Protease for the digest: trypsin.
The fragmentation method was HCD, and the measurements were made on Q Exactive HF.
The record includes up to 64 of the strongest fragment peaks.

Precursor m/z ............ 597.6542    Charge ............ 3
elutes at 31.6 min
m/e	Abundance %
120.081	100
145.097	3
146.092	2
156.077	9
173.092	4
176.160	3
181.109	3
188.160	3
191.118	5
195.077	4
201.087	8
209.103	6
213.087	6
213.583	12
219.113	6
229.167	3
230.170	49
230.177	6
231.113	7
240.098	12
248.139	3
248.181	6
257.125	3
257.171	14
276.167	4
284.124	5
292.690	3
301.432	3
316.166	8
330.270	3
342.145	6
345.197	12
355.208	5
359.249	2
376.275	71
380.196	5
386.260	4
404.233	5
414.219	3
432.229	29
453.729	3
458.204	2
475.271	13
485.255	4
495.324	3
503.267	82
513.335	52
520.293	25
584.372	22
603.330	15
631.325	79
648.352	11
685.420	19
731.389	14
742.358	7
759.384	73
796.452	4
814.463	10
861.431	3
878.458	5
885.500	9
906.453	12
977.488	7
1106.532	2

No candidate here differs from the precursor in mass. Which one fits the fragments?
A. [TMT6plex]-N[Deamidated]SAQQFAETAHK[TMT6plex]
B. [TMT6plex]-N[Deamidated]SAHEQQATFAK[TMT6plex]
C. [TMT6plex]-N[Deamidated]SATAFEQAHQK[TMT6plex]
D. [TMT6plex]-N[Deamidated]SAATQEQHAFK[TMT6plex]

Option A.

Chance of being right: 99%
Assignments:
- 120.081: imm. F
- 503.267: b3
- 631.325: b4
- 759.384: b5
- 376.275: y1
- 513.335: y2
- 230.170: whole tag
- 432.229: b2
- 584.372: y3
- 685.420: y4
- 603.330: a4
- 257.171: y2^2+
- 731.389: a5
- 475.271: a3
- 345.197: b1
- 906.453: b6
- 814.463: y5
- 885.500: y6
- 201.087: int(AE)
- 742.358: b5-NH3
- 977.488: b7
- 209.103: int(AH)
- 219.113: int(FA)
- 878.458: a6
- 191.118: int(FA-CO)
- 404.233: a2
- 796.452: y5-H2O
- 173.092: int(TA)
- 485.255: b3-H2O
- 145.097: int(TA-CO)
- 257.125: int(QQ)
- 495.324: y2-H2O
- 292.690: y3^2+
- 414.219: b2-H2O
- 181.109: int(AH-CO)
- 359.249: y1-NH3
- 1106.532: b8